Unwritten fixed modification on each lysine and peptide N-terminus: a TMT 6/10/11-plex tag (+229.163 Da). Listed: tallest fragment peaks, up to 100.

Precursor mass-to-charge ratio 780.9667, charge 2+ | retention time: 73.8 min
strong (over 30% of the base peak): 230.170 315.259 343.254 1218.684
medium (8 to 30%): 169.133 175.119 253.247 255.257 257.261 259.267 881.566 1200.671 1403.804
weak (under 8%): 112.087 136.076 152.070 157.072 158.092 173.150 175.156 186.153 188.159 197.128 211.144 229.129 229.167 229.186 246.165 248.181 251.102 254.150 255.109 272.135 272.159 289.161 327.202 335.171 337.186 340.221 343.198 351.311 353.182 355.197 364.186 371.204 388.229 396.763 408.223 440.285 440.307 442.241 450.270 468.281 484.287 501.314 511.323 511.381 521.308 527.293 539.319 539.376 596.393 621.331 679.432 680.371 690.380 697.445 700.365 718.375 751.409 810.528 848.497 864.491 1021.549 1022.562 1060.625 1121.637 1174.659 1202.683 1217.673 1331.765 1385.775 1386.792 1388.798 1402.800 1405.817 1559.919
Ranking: not identified
Precursor neutral mass: 1559.919 Da

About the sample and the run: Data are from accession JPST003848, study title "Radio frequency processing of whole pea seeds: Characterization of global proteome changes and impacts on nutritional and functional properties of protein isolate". The sample derives from Lathyrus oleraceus subsp. oleraceus. Sample conditions: material: seed protein isolate. Enzyme used for proteolysis: trypsin. Measurements were performed with Q Exactive as the instrument.